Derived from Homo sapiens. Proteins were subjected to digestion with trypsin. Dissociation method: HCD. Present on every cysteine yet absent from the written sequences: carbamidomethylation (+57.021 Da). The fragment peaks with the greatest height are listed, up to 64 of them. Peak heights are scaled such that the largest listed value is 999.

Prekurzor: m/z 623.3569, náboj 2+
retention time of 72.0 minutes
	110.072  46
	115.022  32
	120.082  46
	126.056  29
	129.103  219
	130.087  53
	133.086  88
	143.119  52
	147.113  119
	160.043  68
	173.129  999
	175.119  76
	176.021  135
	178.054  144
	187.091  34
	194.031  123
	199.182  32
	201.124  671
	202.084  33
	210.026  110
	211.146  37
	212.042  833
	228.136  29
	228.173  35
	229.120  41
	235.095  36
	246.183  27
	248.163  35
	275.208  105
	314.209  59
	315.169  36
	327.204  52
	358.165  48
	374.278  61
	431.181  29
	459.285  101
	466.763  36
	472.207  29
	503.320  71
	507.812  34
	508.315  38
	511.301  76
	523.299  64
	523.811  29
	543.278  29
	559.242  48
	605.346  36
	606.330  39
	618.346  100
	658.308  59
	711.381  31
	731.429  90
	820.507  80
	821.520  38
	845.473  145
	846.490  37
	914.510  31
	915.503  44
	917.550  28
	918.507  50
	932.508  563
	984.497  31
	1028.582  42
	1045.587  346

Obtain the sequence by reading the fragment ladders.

The 2+ precursor at m/z 623.3569 corresponds to a neutral mass of 1244.699 Da.

Start at 19.018 (water plus a proton) and follow the y series from the C-terminus:
y1 147.113: +128.095 = K
y2 275.208: +128.095 = K
y3 374.278: +99.070 = V
y4 503.320: +129.042 = E
y5 618.346: +115.026 = D
y6 731.429: +113.083 = L/I
y7 845.473: +114.044 = N
y8 932.508: +87.035 = S
y9 1045.587: +113.079 = L/I
Gap from the last y ion to MH+: 200.12 = a gap (could be L/I + S, or T + V, in either order)

Series: b; read from: N-terminus; start: a proton (1.007):
b2 201.124: +200.117 = a gap (could be L/I + S, or T + V, in either order)
b3 314.209: +113.085 = L/I

Result: <200.117>LSNLDEVKK, incomplete where a mass is shown. Read L as L or I.

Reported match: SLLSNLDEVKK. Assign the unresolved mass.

200.117 = SL (calculated 200.116)
The whole peptide comes to 1244.698 Da, against 1244.699 measured.

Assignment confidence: secure, 99%
Assignments:
129.103  y(1)-H2O
130.087  y(1)-NH3
147.113  y(1)
173.129  a(2)
201.124  b(2)
202.084  SN internal
228.136  NL internal
228.173  VK internal
229.120  LD internal
275.208  y(2)
314.209  b(3)
315.169  LSN internal
374.278  y(3)
472.207  NLDE internal
503.320  y(4)
523.299  y(9)^2
618.346  y(5)
731.429  y(6)
845.473  y(7)
932.508  y(8)
1045.587  y(9)